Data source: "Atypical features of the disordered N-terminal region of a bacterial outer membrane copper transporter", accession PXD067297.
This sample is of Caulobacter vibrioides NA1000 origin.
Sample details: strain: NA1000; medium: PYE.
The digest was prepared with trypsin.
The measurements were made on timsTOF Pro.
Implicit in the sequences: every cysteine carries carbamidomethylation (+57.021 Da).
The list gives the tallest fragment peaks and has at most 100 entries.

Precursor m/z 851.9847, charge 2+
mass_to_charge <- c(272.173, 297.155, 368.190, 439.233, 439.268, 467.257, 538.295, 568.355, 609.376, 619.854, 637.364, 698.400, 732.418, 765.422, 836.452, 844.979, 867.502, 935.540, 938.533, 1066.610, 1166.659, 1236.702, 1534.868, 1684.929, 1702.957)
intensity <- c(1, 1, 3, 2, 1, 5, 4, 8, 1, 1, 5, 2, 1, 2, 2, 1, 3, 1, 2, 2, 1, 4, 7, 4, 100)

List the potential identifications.
APAGAVAVQAVAEPAKPR 99%

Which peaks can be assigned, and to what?
272.173 y2, 297.155 b4, 368.190 b5, 439.268 a6, 467.257 b6, 538.295 b7, 568.355 y5, 637.364 b8, 732.418 y15^2+, 765.422 b9, 836.452 b10, 867.502 y8, 935.540 b11, 938.533 y9, 1066.610 y10, 1236.702 y12, 1534.868 y16, 1702.957 p

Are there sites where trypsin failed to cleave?
None present.

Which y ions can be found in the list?
y2, y5, y8, y9, y10, y12, y15 and y16.

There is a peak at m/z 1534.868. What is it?
That peak, m/z 1534.868, is y16: the last 16 residues (AGAVAVQAVAEPAKPR), charge 1+.